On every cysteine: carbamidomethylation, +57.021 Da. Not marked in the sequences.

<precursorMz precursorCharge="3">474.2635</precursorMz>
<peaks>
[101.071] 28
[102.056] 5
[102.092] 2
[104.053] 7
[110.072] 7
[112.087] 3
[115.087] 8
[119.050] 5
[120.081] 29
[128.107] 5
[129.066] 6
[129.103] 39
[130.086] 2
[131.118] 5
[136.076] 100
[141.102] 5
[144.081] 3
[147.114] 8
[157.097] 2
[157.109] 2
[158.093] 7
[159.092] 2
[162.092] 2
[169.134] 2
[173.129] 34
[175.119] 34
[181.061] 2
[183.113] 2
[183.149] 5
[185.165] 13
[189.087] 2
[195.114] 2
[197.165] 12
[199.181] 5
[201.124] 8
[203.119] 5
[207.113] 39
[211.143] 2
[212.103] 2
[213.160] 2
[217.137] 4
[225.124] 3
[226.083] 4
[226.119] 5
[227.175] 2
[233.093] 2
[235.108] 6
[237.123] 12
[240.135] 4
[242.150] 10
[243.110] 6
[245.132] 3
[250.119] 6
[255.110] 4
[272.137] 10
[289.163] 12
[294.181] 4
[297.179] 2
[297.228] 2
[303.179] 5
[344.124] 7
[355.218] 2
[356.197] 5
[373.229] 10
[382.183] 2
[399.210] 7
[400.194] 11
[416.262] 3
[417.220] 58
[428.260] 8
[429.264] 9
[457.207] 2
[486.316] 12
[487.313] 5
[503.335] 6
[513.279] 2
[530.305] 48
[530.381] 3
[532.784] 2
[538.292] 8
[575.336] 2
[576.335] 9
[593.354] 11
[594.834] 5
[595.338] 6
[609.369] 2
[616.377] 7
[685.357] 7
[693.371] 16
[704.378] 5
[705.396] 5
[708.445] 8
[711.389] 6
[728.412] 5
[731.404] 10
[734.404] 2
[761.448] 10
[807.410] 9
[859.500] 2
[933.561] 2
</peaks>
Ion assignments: y1 (175.119); y2 (289.163); y3 (417.220); y4 (530.305); y5 (693.371); y6 (807.410); b3 (373.229); b4 (486.316); b6 (728.412); y1-H2O (157.109); y1-NH3 (158.093); y2-NH3 (272.137); y3-H2O (399.210); y3-NH3 (400.194); y4-NH3 (513.279); b3-H2O (355.218); b3-NH3 (356.197); b6-NH3 (711.389); Q immonium (101.071); M immonium (104.053); R-NH3 immonium (112.087); Y immonium (136.076)
Peptide: KMLLQNYLQNR, 99%
PTMs: none; Formula: C62H105N19O17S; Theoretical neutral mass: 1419.7657 Da; Error: +2.1 ppm; Protein: Inositol 1,4,5-trisphosphate-gated calcium channel ITPR3 (Itpr3, P70227); Location: 1688-1698

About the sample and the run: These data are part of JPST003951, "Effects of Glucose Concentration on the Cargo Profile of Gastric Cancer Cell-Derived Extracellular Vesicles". Sampled organism(s): Mus musculus. Conditions of this sample: strain: GAN-KP gastric cancer cells; material: extracellular vesicles from conditioned medium. Digest: trypsin. The mass spectrometer was Q Exactive.